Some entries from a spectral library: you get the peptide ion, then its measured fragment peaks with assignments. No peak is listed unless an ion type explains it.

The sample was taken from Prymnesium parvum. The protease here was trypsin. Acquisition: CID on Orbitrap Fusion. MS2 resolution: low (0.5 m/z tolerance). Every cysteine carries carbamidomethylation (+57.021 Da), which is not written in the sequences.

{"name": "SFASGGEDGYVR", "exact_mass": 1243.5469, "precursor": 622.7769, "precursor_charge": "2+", "peaks": [[207.1, 51, "a2"], [235.1, 40, "b2"], [274.2, 12, "y2"], [288.1, 3, "b3-H2O"], [306.2, 30, "b3"], [365.1, 2, "a4"], [375.2, 9, "b4-H2O"], [393.1, 24, "b4"], [432.2, 12, "b5-H2O"], [437.2, 8, "y3"], [450.2, 12, "b5"], [489.2, 8, "b6-H2O"], [494.3, 24, "y4"], [505.8, 45, "y10++"], [609.3, 24, "y5"], [613.8, 73, "prec-H2O++"], [636.2, 5, "b7"], [720.3, 2, "y6-H2O"], [738.3, 10, "y6"], [751.4, 7, "b8"], [790.3, 3, "b9-H2O"], [795.3, 41, "y7"], [852.4, 79, "y8"], [921.5, 3, "y9-H2O"], [939.5, 100, "y9"], [953.4, 6, "b10-H2O"], [971.4, 12, "b10"], [992.4, 3, "y10-H2O"], [1010.5, 88, "y10"], [1070.6, 13, "b11"]]}
ID confidence: almost certain